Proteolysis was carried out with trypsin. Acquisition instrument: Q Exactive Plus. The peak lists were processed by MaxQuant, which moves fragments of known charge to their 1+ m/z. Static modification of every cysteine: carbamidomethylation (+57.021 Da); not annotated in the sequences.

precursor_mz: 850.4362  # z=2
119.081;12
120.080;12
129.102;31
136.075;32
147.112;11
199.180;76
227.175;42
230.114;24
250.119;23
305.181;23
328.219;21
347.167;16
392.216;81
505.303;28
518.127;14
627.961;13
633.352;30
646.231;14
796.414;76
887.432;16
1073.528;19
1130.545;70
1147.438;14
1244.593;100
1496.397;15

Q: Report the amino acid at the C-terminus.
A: Lysine [K].

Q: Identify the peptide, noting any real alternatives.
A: ILTQNGNYYQISGTK, probability 99%

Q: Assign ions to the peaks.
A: 1244.593 y(11), 392.216 y(4), 199.180 a(2), 796.414 y(7), 1130.545 y(10), 227.175 b(2), 136.075 imm(Y), 129.102 y(1)-H2O, 633.352 y(6), 505.303 y(5), 230.114 internal TQ, 305.181 y(3), 328.219 b(3), 1073.528 y(9), 887.432 b(8)-NH3, 147.112 y(1)

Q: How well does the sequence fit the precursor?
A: Error in ppm: +0.1 (calculated m/z 850.4361).